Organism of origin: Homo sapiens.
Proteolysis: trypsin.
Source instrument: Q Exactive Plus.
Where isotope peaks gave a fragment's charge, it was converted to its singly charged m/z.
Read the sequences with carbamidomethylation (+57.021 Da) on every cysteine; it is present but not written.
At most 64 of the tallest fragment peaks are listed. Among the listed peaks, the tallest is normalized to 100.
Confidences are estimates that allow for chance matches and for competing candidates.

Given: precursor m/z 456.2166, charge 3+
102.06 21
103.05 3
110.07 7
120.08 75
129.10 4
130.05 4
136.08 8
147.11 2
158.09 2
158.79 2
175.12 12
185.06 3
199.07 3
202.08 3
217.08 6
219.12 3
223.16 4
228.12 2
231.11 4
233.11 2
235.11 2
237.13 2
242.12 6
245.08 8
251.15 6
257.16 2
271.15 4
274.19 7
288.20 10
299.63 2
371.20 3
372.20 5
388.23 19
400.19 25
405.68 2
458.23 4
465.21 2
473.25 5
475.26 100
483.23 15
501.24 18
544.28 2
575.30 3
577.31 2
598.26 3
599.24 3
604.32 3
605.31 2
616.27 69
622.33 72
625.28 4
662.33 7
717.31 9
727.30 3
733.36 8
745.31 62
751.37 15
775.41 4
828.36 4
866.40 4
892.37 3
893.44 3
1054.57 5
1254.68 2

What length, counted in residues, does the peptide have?
It contains 12 residues.

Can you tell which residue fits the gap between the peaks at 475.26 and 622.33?
It works out to 147.07, which fits phenylalanine (F) (residue mass 147.07).

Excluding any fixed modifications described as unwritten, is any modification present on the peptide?
The answer is no.

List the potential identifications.
RGGETDEFSNVR [very strong, 99%]

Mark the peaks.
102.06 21 imm. E
103.05 3 n/a
110.07 7 n/a
120.08 75 imm. F
129.10 4 n/a
130.05 4 n/a
136.08 8 n/a
147.11 2 n/a
158.09 2 y1-17
158.79 2 n/a
175.12 12 y1
185.06 3 n/a
199.07 3 int TD-18
202.08 3 int SN
217.08 6 int TD
219.12 3 n/a
223.16 4 n/a
228.12 2 n/a
231.11 4 n/a
233.11 2 n/a
235.11 2 int FS
237.13 2 n/a
242.12 6 b5-18(2+)
245.08 8 int DE
251.15 6 n/a
257.16 2 y2-17
271.15 4 b3
274.19 7 y2
288.20 10 n/a
299.63 2 b6-18(2+)
371.20 3 y3-17
372.20 5 a4
388.23 19 y3
400.19 25 b4
405.68 2 n/a
458.23 4 y4-17
465.21 2 n/a
473.25 5 a5
475.26 100 y4
483.23 15 b5-18
501.24 18 b5
544.28 2 n/a
575.30 3 n/a
577.31 2 n/a
598.26 3 b6-18
599.24 3 b6-17
604.32 3 y5-18
605.31 2 y5-17
616.27 69 b6
622.33 72 y5
625.28 4 n/a
662.33 7 n/a
717.31 9 a7
727.30 3 b7-18
733.36 8 y6-18
745.31 62 b7
751.37 15 y6
775.41 4 n/a
828.36 4 n/a
866.40 4 y7
892.37 3 n/a
893.44 3 n/a
1054.57 5 n/a
1254.68 2 n/a

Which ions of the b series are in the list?
b3, b4, b5, b6 and b7.

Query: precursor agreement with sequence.
The calculated m/z equals 456.2164; accordingly, the error equals +0.5 ppm.

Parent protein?
Acyl-CoA-binding domain-containing protein 5 (ACBD5, Q5T8D3), residues 396 to 407.

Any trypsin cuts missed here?
After R1; 1 in total.